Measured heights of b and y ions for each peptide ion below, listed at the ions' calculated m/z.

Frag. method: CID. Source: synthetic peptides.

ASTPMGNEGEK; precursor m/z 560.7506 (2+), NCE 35
159.08 1 b2
260.12 3 b3
276.16 1 y2
317.15 1 y6²⁺
333.18 3 y3
357.18 1 b4
382.67 1 y7²⁺
431.19 100 y8²⁺
462.22 2 y4
481.72 63 y9²⁺
488.22 3 b5
525.23 2 y10²⁺
545.24 1 b6
576.26 2 y5
633.28 10 y6
659.28 1 b7
764.32 4 y7
788.32 1 b8
845.35 1 b9
861.38 70 y8
962.42 4 y9
974.39 2 b10

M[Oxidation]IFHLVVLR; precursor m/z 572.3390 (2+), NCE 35
175.12 21 y1
261.13 21 b2
273.13 8 b4²⁺
288.20 31 y2
300.22 4 y5²⁺
379.21 6 b6²⁺
387.27 19 y3
408.20 27 b3
442.28 54 y7²⁺
485.28 8 b8²⁺
486.34 100 y4
498.82 6 y8²⁺
545.25 21 b4
599.42 46 y5
658.34 17 b5
736.48 57 y6
757.41 20 b6
856.47 14 b7
883.55 61 y7
969.56 18 b8
996.64 49 y8

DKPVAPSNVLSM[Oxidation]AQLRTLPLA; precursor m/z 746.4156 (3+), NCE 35
244.13 1 b2
256.15 1 b5²⁺
300.19 18 y3
341.18 1 b3
348.19 1 b7²⁺
392.26 1 y7²⁺
405.21 1 b8²⁺
413.28 2 y4
440.25 1 b4
454.75 1 b9²⁺
456.29 1 y8²⁺
491.81 1 y9²⁺
511.29 1 b5
514.32 1 y5
565.32 1 y10²⁺
608.84 2 y11²⁺
628.32 1 b12²⁺
663.84 1 b13²⁺
665.38 1 y12²⁺
670.42 3 y6
695.37 1 b7
714.92 2 y13²⁺
727.87 2 b14²⁺
783.51 1 y7
784.41 3 b15²⁺
809.42 1 b8
815.45 1 y15²⁺
862.46 3 b16²⁺
863.98 2 y16²⁺
899.50 1 y17²⁺
908.48 1 b9
911.57 1 y8
912.99 13 b17²⁺
969.53 100 b18²⁺
982.60 1 y9
997.56 1 y19²⁺
1018.05 1 b19²⁺
1021.57 1 b10
1061.61 1 y20²⁺
1074.60 1 b20²⁺
1108.60 1 b11
1129.64 1 y10
1216.67 1 y11
1255.64 1 b12
1326.67 1 b13
1329.76 1 y12
1428.82 1 y13
1567.81 1 b15

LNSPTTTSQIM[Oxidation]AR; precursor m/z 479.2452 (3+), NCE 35
175.12 6 y1
197.10 1 y3²⁺
228.13 13 b2
246.16 17 y2
253.64 16 y4²⁺
315.17 1 b3
317.67 25 y5²⁺
361.19 48 y6²⁺
393.19 100 y3
411.71 25 y7²⁺
412.22 25 b4
462.23 31 y8²⁺
506.28 95 y4
513.27 44 b5
561.28 4 y10²⁺
604.80 13 y11²⁺
614.31 4 b6
634.33 41 y5
715.36 3 b7
721.37 17 y6
802.39 2 b8
822.41 2 y7
930.45 5 b9
1043.54 1 b10

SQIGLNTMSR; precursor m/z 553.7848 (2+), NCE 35
175.12 1 y1
216.10 49 b2
262.15 6 y2
329.18 24 b3
386.20 5 b4
393.19 5 y3
446.24 16 y8²⁺
494.24 9 y4
499.29 12 b5
510.27 2 y9²⁺
608.28 28 y5
613.33 4 b6
714.38 2 b7
721.37 13 y6
778.39 100 y7
845.42 3 b8
891.47 93 y8
932.45 2 b9
1019.53 1 y9

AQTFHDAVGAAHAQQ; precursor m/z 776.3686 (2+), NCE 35
275.14 2 y2
301.15 3 b3
346.17 3 y3
386.17 1 b7²⁺
391.20 1 y8²⁺
426.72 1 y9²⁺
448.22 2 b4
464.22 1 b9²⁺
483.23 17 y4
484.23 2 y10²⁺
535.26 1 b11²⁺
552.76 6 y11²⁺
554.27 12 y5
585.28 12 b5
603.79 31 b12²⁺
625.31 10 y6
626.30 6 y12²⁺
639.30 29 b13²⁺
676.82 22 y13²⁺
682.33 40 y7
700.30 22 b6
703.33 100 b14²⁺
740.85 1 y14²⁺
771.34 1 b7
781.40 3 y8
852.43 25 y9
870.41 47 b8
927.43 9 b9
967.46 22 y10
998.47 23 b10
1069.51 36 b11
1104.52 22 y11
1206.57 16 b12
1251.59 7 y12
1277.60 16 b13
1352.63 6 y13
1405.66 1 b14

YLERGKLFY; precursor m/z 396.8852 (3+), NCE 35
182.08 5 y1
277.15 7 b2
281.65 1 b4²⁺
329.15 1 y2
374.21 1 b6²⁺
392.23 1 y6²⁺
406.20 1 b3
430.75 1 b7²⁺
442.23 1 y3
456.75 100 y7²⁺
504.29 10 b8²⁺
513.29 73 y8²⁺
562.30 1 b4
570.33 1 y4
619.32 1 b5
627.35 1 y5
747.41 1 b6
783.45 1 y6
860.50 1 b7
912.49 1 y7

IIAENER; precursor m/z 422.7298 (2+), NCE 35
175.12 21 y1
227.18 9 b2
274.13 3 y4²⁺
298.21 11 b3
304.16 100 y2
309.65 5 y5²⁺
366.19 8 y6²⁺
418.20 6 y3
427.26 2 b4
541.30 3 b5
547.25 11 y4
618.28 19 y5
670.34 5 b6
731.37 6 y6

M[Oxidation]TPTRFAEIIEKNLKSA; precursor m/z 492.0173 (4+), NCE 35
153.09 1 y3²⁺
177.09 7 y2
220.81 5 y6³⁺
249.09 17 b2
263.82 1 y7³⁺
266.66 4 y5²⁺
301.52 1 y8³⁺
302.15 1 b5²⁺
305.18 3 y3
330.71 6 y6²⁺
339.21 3 y9³⁺
346.14 1 b3
382.22 3 y10³⁺
395.23 3 y7²⁺
405.90 4 y11³⁺
411.20 2 b7²⁺
418.27 6 y4
454.93 6 y12³⁺
478.59 21 b12³⁺
506.96 5 y13³⁺
508.31 13 y9²⁺
516.60 2 b13³⁺
532.27 15 b9²⁺
532.31 15 y5
540.64 12 y14³⁺
554.30 5 b14³⁺
572.83 100 y10²⁺
572.99 100 y15³⁺
588.81 5 b10²⁺
608.35 9 y11²⁺
626.00 13 b16³⁺
653.33 7 b11²⁺
660.40 11 y6
681.89 4 y12²⁺
717.38 1 b12²⁺
750.36 1 b6
759.94 1 y13²⁺
774.40 1 b13²⁺
789.45 4 y7
830.94 1 b14²⁺
858.99 1 y15²⁺
902.53 1 y8
909.51 1 y16²⁺
950.44 1 b8
1015.61 1 y9
1063.52 1 b9
1176.61 1 b10
1305.65 1 b11

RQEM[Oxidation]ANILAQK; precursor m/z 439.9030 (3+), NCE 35
143.09 1 b2²⁺
147.11 4 y1
230.15 2 y4²⁺
275.17 2 y2
281.13 9 b4²⁺
285.17 3 b2
286.69 3 y5²⁺
316.64 7 b5²⁺
343.71 7 y6²⁺
346.21 29 y3
373.67 19 b6²⁺
379.23 5 y7²⁺
414.21 5 b3
430.21 100 b7²⁺
452.75 2 y8²⁺
459.29 41 y4
486.75 13 b8²⁺
517.27 1 y9²⁺
522.27 6 b9²⁺
561.24 8 b4
572.38 17 y5
581.30 1 y10²⁺
586.30 8 b10²⁺
632.28 31 b5
686.42 9 y6
746.33 10 b6
757.46 2 y7
859.41 3 b7
972.49 1 b8

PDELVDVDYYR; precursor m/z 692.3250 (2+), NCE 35
213.09 5 b2
338.18 2 y2
342.13 17 b3
358.17 3 y5²⁺
455.21 27 b4
465.22 1 y7²⁺
501.25 15 y3
554.28 18 b5
586.29 1 y9²⁺
616.27 24 y4
643.80 1 y10²⁺
669.31 15 b6
715.34 25 y5
768.38 5 b7
830.37 100 y6
883.40 8 b8
929.44 66 y7
1042.52 19 y8
1046.47 2 b9
1171.56 14 y9
1209.53 2 b10
1286.59 6 y10

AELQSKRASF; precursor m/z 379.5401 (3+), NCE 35
166.09 1 y1
201.09 11 b2
253.12 1 y2
304.68 1 y5²⁺
314.17 1 b3
324.16 1 y3
329.18 1 b6²⁺
348.20 1 y6²⁺
407.23 1 b7²⁺
412.22 3 y7²⁺
442.23 1 b4
442.75 1 b8²⁺
468.77 100 y8²⁺
480.26 1 y4
486.27 1 b9²⁺
529.26 1 b5
533.29 19 y9²⁺
608.35 1 y5
657.36 1 b6
695.38 1 y6
813.46 1 b7
823.44 1 y7

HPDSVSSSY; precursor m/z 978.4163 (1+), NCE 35
350.15 3 b3
356.15 1 y3
437.18 2 b4
443.18 7 y4
536.25 7 b5
542.25 5 y5
623.28 10 b6
629.28 2 y6
710.31 12 b7
744.30 14 y7
797.34 26 b8
841.36 100 y8

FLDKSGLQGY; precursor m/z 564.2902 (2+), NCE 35
182.08 8 y1
239.10 21 y2
261.16 26 b2
296.16 1 b5²⁺
324.67 1 b6²⁺
367.16 9 y3
376.19 10 b3
381.21 1 b7²⁺
434.21 1 y8²⁺
445.24 8 b8²⁺
473.75 14 b9²⁺
480.25 2 y4
490.76 3 y9²⁺
504.28 9 b4
537.27 4 y5
591.31 5 b5
624.30 12 y6
648.34 3 b6
752.39 11 y7
761.42 20 b7
867.42 100 y8
889.48 44 b8
946.50 11 b9
980.50 4 y9